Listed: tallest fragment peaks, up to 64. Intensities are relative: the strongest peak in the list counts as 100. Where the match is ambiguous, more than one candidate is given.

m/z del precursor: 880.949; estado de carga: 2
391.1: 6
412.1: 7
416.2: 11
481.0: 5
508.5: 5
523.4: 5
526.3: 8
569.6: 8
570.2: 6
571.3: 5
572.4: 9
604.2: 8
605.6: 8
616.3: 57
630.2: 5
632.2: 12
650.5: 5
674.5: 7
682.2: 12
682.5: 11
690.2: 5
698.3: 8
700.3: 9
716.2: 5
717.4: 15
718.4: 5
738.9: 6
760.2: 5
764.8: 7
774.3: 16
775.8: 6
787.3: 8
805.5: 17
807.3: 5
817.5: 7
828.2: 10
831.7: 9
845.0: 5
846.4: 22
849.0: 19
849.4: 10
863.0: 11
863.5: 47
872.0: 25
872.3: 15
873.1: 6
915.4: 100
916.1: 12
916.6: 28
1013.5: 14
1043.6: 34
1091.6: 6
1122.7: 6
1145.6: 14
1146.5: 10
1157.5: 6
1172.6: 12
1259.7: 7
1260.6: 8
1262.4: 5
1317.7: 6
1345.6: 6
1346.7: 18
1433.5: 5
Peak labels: 416.2 (y3 +IQR); 616.3 (y5 +AE); 915.4 (y8 +PSD); 1043.6 (y9 +K); 1172.6 (y10 +E); 1259.7 (y11 +S); 1346.7 (y12 +S); 717.4 (y13++ +S); 774.3 (y14++ +L); 846.4 (b8); 1145.6 (b11 +PSD); 1345.6 (b13 +AE); 700.3 (b7-H2O); 1013.5 (b10-NH3); 1317.7 (a13); 872.0 (p-H2O++); 1146.5 (b11 isotope)
Proposed sequence: TLLSSSEKPSDAEIQR - very high
Chemical formula: C73H125N21O29; Calculated monoisotopic mass: 1759.8952 Da; Share of listed intensity explained: 47%; Bond coverage: 9 of 15; Species: Prymnesium parvum; Neutral mass: 1759.883 Da

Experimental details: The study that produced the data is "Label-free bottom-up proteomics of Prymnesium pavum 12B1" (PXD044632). Sample from Prymnesium parvum. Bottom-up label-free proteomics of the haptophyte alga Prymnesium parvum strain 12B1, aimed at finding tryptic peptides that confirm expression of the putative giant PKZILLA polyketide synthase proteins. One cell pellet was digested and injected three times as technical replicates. Sample conditions: strain: 12B1; material: lyophilized cell pellet; extract: tryptic peptides (urea/SDS lysate). Proteolysis was carried out with trypsin. Mass spectrometer Orbitrap Fusion, fragmentation CID. Expect fragment mass errors of up to 0.5 m/z.